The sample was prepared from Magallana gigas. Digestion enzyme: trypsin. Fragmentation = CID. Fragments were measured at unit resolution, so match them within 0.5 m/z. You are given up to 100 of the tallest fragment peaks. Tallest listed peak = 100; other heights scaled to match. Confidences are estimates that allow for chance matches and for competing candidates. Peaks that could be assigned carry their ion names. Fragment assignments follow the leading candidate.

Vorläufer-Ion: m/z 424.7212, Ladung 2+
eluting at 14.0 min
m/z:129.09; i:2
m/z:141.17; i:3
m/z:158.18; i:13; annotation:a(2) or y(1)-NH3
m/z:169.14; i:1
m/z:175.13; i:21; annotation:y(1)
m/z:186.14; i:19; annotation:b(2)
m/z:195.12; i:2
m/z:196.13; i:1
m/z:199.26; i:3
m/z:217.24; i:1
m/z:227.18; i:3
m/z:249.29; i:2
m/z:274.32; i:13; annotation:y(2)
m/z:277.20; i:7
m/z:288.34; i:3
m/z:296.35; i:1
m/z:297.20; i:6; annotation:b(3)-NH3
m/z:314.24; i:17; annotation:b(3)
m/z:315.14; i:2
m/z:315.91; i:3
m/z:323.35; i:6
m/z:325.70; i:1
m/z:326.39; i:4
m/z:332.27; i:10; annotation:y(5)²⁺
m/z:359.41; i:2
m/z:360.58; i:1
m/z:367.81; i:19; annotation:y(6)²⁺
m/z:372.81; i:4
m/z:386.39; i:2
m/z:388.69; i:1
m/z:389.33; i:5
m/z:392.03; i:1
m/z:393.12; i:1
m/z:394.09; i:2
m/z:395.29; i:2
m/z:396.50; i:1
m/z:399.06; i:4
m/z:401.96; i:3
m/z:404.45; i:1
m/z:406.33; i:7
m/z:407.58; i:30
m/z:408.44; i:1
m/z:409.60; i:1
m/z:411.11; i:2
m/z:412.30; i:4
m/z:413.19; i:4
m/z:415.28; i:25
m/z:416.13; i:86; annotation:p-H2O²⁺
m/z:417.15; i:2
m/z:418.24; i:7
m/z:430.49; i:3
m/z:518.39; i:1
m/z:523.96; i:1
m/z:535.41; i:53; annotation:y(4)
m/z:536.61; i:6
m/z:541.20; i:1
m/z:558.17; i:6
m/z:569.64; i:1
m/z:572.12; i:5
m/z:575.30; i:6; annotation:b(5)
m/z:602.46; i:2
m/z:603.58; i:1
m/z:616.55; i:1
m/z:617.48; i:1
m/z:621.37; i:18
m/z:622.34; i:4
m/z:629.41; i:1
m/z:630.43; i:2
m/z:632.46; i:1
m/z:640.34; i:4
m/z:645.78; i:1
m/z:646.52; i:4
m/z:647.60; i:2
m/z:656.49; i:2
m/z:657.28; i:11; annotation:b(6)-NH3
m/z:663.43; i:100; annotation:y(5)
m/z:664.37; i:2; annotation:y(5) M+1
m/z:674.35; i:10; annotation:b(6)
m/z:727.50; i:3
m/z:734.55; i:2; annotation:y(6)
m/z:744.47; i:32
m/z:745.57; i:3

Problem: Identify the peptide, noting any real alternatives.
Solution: NAQNFVR
Conf.: 99%
Competing matches: none

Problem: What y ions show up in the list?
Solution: y1, y2, y4, y5 and y6.

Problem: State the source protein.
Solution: Glycosyl transferase CAP10 domain-containing protein (A0A8W8JUZ7), residues 447 to 453.

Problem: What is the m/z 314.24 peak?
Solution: Ion: b(3). m/z: 314.24. Corresponds to the first 3 residues (NAQ), charge 1+.

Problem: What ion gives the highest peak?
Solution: Peak m/z 663.43 -> y(5): the last 5 residues (QNFVR), charge 1+.